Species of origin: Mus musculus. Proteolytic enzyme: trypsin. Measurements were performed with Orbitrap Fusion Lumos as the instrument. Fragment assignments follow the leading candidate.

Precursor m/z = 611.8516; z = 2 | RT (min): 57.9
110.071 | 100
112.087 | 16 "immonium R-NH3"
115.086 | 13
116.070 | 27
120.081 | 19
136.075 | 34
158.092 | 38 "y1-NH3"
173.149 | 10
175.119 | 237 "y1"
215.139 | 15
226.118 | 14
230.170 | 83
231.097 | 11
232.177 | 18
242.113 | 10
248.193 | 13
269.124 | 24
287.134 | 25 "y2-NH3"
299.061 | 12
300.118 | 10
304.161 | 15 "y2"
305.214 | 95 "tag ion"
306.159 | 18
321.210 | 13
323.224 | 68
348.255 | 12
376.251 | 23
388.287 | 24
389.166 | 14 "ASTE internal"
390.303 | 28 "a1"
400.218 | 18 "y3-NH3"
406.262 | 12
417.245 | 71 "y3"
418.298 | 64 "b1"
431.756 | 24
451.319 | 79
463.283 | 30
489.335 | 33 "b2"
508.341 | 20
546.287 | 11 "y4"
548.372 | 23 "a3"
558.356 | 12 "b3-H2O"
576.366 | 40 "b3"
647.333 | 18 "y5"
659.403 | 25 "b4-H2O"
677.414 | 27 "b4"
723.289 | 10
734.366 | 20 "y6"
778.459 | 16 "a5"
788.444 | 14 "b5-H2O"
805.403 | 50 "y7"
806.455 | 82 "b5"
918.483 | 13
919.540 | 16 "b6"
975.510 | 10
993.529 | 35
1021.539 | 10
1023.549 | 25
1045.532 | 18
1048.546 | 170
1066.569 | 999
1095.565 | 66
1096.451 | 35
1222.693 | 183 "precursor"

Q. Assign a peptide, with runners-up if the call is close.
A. [TMTpro]-LASTELER
Certainty: 99%

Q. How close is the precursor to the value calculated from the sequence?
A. Error in ppm: -0.3 (calculated m/z 611.8518).

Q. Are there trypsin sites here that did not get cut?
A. None.

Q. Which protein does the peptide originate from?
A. Transcription factor JunB (Junb, P09450), residues 82 to 89.

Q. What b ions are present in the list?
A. b1, b2, b3, b4, b5 and b6.